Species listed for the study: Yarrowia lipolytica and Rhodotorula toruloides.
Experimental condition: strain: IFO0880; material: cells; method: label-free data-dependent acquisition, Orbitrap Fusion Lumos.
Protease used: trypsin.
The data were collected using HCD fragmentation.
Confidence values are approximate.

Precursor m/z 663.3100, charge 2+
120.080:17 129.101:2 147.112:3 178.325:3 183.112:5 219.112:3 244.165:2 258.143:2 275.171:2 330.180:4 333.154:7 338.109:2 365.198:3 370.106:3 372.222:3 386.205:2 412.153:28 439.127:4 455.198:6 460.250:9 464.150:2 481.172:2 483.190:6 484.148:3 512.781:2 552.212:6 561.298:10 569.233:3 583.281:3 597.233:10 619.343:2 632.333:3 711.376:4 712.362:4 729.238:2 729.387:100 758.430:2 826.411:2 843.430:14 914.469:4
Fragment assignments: 147.112 y1 +K, 275.171 y2 +Q, 460.250 y4 +GQ, 561.298 y5 +T, 632.333 y6 +A, 729.387 y7 +P, 365.198 y7^2+, 843.430 y8 +N, 914.469 y9 +A, 412.153 b3 +LC(triox)F, 483.190 b4 +A, 597.233 b5 +N, 129.101 y1-H2O, 258.143 y2-NH3, 386.205 y3-NH3, 711.376 y7-H2O, 712.362 y7-NH3, 826.411 y8-NH3, 455.198 a4, 219.112 internal FA, 333.154 internal FAN, 370.106 internal C(triox)FA, 484.148 internal C(triox)FAN, 583.281 internal PATGQQ, 120.080 imm(F)
Rank 1: LC(triox)FANPATGQQK
Confidence: very likely, 85%
Next best: n/a
Chemical formula: C55H88N16O20S; Theoretical neutral mass: 1324.6082 Da; Explained intensity: 85%; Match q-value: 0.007; Neutral mass: 1324.605 Da